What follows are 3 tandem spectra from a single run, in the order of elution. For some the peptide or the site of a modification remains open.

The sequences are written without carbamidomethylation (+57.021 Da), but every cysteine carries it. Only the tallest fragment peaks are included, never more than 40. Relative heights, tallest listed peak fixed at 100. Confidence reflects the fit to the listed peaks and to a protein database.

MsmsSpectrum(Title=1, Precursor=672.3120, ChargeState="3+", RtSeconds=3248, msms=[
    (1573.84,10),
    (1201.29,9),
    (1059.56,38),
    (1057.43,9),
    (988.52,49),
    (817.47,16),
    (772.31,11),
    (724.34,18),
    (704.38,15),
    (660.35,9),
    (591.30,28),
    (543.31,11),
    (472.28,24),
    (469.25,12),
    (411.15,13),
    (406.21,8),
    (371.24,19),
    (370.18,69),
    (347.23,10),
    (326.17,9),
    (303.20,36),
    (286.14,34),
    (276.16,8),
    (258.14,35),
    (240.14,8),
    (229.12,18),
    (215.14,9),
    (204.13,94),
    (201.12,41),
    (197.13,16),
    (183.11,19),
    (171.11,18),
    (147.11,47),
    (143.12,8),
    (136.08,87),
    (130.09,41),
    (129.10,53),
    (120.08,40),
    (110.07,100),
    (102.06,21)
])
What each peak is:
- 147.11: y1
- 276.16: y2
- 472.28: y4
- 543.31: y5
- 406.21: y7^2+
- 772.31: b7
- 1057.43: b10
- 129.10: y1-H2O
- 130.09: y1-NH3
- 258.14: y2-H2O
- 286.14: GID internal
- 326.17: PVE internal
- 102.06: E immonium
- 110.07: H immonium
- 120.08: F immonium
- 136.08: Y immonium
Proposed peptide: M[Oxidation]N[Ammonia-loss]GHYGLGIDFHMAPVEK
Confidence: 35%

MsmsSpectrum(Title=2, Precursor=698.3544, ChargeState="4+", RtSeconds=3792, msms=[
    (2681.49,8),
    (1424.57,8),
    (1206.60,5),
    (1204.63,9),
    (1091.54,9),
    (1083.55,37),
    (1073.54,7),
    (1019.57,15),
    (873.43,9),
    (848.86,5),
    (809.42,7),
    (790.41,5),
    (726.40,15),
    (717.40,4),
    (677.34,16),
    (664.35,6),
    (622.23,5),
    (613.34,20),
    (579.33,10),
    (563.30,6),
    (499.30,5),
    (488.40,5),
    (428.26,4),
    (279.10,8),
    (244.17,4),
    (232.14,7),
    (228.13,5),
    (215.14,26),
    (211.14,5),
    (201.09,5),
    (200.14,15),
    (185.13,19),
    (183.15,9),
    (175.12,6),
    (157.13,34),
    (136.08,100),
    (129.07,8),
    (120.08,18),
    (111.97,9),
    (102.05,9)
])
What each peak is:
- 175.12: y1
- 232.14: y2
- 563.30: y5
- 677.34: y6
- 790.41: y7
- 1091.54: b11
- 1204.63: b12
- 1206.60: b23^2+
- 428.26: y4-CH4SO
- 499.30: y5-CH4SO
- 613.34: y6-CH4SO
- 1083.55: y11-CH4SO
- 1073.54: b11-H2O
- 102.05: a1
- 215.14: a2
- 129.07: AG internal
- 157.13: IA-CO internal
- 185.13: IA internal
- 200.14: NL-CO internal
- 201.09: AD[Methyl] internal
- 228.13: NL internal
- 279.10: YD internal
- 136.08: Y immonium
Proposed peptide: EIAD[Methyl]IVHNAGGLLYYDGANLNAIM[Oxidation]GR
Confidence: 25%
Close rivals: E[Methyl]IADIVHNAGGLLYYDGANLNAIM[Oxidation]GR (15%)
Positional isomers that this scan does not fully resolve.

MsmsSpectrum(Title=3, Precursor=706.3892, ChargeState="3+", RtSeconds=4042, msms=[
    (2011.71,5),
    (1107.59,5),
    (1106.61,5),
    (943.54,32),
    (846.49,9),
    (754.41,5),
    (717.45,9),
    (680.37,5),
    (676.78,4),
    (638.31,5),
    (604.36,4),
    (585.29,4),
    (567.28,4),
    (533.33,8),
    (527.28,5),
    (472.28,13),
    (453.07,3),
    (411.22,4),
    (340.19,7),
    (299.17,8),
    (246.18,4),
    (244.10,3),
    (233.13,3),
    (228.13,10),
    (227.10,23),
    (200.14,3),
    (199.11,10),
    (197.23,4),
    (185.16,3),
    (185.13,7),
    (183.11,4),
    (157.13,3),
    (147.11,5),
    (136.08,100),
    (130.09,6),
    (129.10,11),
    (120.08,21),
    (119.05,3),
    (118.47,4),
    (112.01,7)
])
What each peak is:
- 147.11: y1
- 246.18: y2
- 533.33: y5
- 604.36: y6
- 717.45: y7
- 846.49: y8
- 943.54: y9
- 472.28: y9^2+
- 1106.61: y10
- 185.13: b2
- 299.17: b3
- 527.28: b5
- 754.41: b7
- 129.10: y1-H2O
- 130.09: y1-NH3
- 638.31: b6-NH3
- 157.13: a2
- 199.11: PE-CO internal
- 200.14: NL-CO internal
- 227.10: PE internal
- 228.13: NL internal
- 340.19: PEI internal
- 411.22: PEIA internal
- 585.29: PEIASS internal
- 136.08: Y immonium
Proposed peptide: LANLDQVASVYPEIASSIVK
Confidence: 99%
Matched intensity: 79% | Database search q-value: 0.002 | Order not fixed by the main ion series: L1-A2, L4-D5, Q6-V7, A8-V10, S16-I18

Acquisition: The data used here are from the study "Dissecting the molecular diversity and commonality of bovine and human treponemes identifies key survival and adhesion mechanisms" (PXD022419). The sample: organism: Treponema pedis; material: cell pellet. For digestion, trypsin was used. Spectra from Q Exactive.